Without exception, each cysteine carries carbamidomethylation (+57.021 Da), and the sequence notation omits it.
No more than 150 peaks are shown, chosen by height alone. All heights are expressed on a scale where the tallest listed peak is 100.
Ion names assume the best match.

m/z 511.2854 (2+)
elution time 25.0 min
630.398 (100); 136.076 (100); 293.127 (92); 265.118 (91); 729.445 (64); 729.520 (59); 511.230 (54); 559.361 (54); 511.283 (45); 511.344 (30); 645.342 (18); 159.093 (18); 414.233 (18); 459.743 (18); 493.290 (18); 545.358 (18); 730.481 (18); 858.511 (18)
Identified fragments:
| m/z | ion |
|---|---|
| 630.40 | y6 |
| 136.08 | immonium Y |
| 265.12 | a2 |
| 729.45 | y7 |
| 559.36 | y5 |
| 511.28 | precursor^2+ |
| 645.34 | b6-H2O |
| 858.51 | y8 |
Peptide call: YEVASLALR
Chance of being right: 99%
Modified residues: none
Backbone bonds with an ion: 4 of 8
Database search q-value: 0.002
Precursor neutral mass: 1020.556 Da
Stretches of unproven order: S5-R9

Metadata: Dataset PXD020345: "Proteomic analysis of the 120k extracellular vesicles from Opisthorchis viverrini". Species: Opisthorchis viverrini. The sample: material: 120k extracellular vesicles from adult worm excretory/secretory products; medium: RPMI 1640 with 1% glucose; extract: intravesicular cargo proteins (sonication release); fraction: gel slice 2. Digestion: trypsin. The data come from TripleTOF 6600.